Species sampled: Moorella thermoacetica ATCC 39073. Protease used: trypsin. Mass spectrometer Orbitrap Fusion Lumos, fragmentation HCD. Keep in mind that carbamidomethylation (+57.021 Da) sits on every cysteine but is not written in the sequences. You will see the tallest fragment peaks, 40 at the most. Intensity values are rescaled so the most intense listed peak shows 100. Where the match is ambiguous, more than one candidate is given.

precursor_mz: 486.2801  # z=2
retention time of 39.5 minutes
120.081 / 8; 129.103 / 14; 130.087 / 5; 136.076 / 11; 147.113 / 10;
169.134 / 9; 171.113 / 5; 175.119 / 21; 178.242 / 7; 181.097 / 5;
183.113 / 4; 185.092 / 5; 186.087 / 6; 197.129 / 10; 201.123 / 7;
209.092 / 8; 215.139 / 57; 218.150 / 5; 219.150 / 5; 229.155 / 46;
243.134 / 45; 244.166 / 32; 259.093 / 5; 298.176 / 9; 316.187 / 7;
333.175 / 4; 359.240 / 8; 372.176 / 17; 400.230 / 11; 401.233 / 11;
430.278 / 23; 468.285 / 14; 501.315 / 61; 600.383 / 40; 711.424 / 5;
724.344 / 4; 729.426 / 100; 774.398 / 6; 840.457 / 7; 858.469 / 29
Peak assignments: 729.426 -> y7, 501.315 -> y5, 215.139 -> a2, 243.134 -> b2, 600.383 -> y6, 858.469 -> y8, 430.278 -> y4, 175.119 -> y1, 372.176 -> b3, 359.240 -> y3, 840.457 -> y8-H2O, 171.113 -> int. VA, 259.093 -> int. EE
Proposed sequence: LEEVAAALR - high
Modifications: none; Molecular formula: C42H74N12O14; Backbone bonds with an ion: 7 of 8; Neutral mass: 970.546 Da; Order taken from the database: A7-L8